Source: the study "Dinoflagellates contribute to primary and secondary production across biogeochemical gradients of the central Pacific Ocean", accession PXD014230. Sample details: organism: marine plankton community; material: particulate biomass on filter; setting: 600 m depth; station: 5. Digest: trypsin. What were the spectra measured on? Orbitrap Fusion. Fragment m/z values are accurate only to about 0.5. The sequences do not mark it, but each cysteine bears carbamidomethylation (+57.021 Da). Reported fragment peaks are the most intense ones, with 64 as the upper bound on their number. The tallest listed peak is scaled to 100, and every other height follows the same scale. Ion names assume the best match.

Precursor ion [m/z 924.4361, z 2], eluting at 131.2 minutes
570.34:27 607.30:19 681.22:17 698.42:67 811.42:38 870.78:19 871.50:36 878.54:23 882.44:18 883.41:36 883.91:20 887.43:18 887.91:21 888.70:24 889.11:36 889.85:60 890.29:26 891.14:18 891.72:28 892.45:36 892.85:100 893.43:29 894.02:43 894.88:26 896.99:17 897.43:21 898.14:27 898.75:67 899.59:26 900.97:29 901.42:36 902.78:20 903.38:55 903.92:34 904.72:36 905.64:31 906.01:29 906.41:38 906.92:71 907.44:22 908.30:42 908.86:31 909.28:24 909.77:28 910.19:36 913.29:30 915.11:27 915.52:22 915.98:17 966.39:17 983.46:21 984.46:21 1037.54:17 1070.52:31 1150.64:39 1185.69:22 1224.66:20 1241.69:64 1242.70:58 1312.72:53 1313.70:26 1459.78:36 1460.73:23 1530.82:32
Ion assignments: [(570.34, "y4"), (698.42, "y5 +Q"), (811.42, "y6 +I"), (882.44, "y7 +A"), (983.46, "y8 +T"), (1070.52, "y9 +S"), (1241.69, "y11 +GN"), (1312.72, "y12 +A"), (1459.78, "y13 +F"), (1530.82, "y14 +A"), (607.30, "b6"), (966.39, "b10"), (1037.54, "b11 +A"), (1150.64, "b12 +I"), (1224.66, "y11-NH3"), (915.52, "precursor-H2O++"), (1242.70, "y11 iso1"), (1313.70, "y12 iso1"), (1460.73, "y13 iso1")]
What it could be:
- M[+15.9949]AVAFAGNSTAIQEM[+15.9949]FK (75%)
- MAVSFAGNSTAIQEM[+15.9949]FK (20%)
Another sequence also explains some of the peaks.